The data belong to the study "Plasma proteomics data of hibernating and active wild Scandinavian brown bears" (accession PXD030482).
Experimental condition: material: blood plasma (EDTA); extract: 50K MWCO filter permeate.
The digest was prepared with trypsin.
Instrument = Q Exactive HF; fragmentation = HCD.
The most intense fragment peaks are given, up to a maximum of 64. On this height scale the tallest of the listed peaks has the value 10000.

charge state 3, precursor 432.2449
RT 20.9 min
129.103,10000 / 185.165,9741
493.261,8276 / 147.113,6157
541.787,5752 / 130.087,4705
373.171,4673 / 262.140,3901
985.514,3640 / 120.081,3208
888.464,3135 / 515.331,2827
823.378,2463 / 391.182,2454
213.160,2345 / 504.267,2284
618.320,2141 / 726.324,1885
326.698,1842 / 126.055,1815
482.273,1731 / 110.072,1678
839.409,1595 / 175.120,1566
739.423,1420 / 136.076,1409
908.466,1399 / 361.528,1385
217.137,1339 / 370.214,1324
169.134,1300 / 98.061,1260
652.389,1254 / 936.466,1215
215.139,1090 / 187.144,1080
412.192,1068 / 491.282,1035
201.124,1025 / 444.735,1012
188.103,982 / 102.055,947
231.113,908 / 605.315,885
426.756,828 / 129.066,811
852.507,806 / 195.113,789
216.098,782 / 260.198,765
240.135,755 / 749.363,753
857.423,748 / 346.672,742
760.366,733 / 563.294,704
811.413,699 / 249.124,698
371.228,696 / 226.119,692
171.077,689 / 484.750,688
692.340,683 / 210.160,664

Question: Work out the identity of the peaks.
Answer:
ion	m/z
imm. E	102.055
y1-H2O	129.103
y1-NH3	130.087
y1	147.113
a2	185.165
b2	213.160
y2	260.198
y9+++	361.528
y7++	444.735
y8-NH3++	484.750
y8++	493.261
y9++	541.787
int PPPRD	563.294
int PPPRDE	692.340
int PPRDEM	726.324
y7	888.464
y8	985.514

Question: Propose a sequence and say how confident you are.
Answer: VLPPPRDEMIK
Estimated confidence: 99%